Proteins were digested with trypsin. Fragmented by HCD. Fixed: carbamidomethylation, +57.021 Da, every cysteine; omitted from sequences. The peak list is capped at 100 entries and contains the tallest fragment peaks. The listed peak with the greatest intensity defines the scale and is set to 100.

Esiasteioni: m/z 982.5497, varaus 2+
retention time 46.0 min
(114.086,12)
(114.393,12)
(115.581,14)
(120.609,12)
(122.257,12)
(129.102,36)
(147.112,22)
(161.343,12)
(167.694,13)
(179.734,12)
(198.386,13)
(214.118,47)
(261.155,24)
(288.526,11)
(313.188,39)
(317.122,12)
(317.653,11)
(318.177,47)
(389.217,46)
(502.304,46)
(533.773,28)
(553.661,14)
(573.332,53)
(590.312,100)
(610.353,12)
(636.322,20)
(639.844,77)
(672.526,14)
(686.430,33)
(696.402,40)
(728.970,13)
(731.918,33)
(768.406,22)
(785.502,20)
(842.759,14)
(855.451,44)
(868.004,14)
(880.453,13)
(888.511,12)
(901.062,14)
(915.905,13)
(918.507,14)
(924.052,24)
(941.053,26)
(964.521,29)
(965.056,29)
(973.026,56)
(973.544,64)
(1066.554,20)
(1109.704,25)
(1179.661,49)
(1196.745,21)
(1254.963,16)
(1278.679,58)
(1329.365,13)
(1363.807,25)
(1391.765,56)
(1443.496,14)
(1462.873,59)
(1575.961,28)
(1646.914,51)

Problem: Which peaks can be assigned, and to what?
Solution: b10 2+ = 590.31, b11 2+ = 639.84, parent-H2O 2+ = 973.54, b11 = 1278.68, b12 = 1391.77, y6 = 573.33, b15 = 1646.91, y12-NH3 = 1179.66, y3 = 318.18, y5 = 502.30, y4 = 389.22, int. ALAG = 313.19, y1-H2O = 129.10, b13 2+ = 731.92, y7 = 686.43, b9 2+ = 533.77, y2 = 261.16, b6 = 768.41, y1 = 147.11, y8 = 785.50, y17-NH3 2+ = 888.51

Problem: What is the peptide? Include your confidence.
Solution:
- (ac)-ELQRQASPNIVIALAGNK | secure